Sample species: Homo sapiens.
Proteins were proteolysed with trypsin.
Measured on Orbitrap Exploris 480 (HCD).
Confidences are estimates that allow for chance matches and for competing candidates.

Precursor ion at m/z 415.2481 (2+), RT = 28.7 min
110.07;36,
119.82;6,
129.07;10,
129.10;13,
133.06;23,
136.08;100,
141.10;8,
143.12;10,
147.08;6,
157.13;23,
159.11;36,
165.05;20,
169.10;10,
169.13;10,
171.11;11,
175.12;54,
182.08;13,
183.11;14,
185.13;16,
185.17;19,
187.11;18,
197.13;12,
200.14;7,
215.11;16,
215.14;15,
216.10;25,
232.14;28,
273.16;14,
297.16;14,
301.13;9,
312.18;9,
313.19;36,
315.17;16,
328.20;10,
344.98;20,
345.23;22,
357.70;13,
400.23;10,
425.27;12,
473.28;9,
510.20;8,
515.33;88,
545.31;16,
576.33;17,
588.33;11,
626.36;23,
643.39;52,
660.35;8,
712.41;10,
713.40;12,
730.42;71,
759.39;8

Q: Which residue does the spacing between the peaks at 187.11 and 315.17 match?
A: A difference of 128.06 is observed; it matches glutamine (Q), residue mass 128.06.

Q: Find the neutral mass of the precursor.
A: The value is 828.482 Da, the product of (m/z − 1.00728) and 2.

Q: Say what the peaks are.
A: 175.12 is y1 +R; 232.14 is y2 +G; 345.23 is y3 +I; 515.33 is y5 +VA; 643.39 is y6 +Q; 730.42 is y7 +S; 187.11 is b2 +VS; 315.17 is b3 +Q; 215.11 is y2-NH3; 328.20 is y3-NH3; 626.36 is y6-NH3; 712.41 is y7-H2O; 713.40 is y7-NH3; 169.10 is b2-H2O; 297.16 is b3-H2O; 159.11 is a2; 143.12 is int VA-CO; 157.13 is int AI-CO; 171.11 is int VA; 185.13 is int AI; 216.10 is int SQ

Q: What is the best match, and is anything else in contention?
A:
#1 VSQVAIGR (almost certain, 99%)

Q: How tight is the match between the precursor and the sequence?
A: Theoretical m/z = 415.2482, thus error = -0.1 ppm.

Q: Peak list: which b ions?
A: b2 and b3.

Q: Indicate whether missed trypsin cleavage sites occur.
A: No site was missed.

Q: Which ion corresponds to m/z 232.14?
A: m/z 232.14 is assigned as y2, that is, the last 2 residues (GR), charge 1+.